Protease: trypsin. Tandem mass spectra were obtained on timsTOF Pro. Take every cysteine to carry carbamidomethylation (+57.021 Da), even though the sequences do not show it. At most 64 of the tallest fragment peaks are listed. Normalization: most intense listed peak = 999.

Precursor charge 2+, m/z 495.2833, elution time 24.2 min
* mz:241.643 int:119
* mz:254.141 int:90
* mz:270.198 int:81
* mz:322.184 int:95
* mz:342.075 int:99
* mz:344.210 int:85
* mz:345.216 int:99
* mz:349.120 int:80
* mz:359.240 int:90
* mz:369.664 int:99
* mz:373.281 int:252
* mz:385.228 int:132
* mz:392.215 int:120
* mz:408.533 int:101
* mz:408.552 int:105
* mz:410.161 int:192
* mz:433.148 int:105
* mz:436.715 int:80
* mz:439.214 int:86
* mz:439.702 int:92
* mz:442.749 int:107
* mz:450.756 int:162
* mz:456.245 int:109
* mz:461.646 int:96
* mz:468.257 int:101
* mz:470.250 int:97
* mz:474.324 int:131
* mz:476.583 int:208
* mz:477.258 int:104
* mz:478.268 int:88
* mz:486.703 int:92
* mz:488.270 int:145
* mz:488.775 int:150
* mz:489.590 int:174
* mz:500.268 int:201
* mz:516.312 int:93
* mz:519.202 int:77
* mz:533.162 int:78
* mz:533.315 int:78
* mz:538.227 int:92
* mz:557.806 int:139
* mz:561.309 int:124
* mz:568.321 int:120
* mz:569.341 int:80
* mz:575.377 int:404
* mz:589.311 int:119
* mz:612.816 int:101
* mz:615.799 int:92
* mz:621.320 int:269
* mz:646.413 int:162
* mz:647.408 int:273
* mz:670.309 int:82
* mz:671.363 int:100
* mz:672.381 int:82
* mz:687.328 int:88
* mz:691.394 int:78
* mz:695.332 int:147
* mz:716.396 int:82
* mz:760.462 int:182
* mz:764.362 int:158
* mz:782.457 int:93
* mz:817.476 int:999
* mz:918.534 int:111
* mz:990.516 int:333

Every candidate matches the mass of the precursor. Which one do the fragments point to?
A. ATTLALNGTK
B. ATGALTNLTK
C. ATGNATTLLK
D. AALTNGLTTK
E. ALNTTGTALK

C (ATGNATTLLK). Count of matched b and y ions: 2 for A, 4 for B, 7 for C, 1 for D and 2 for E.

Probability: 99%
Annotated peaks: 373.281: y3, 450.756: y9-H2O 2+, 474.324: y4, 575.377: y5, 646.413: y6, 760.462: y7, 817.476: y8, 918.534: y9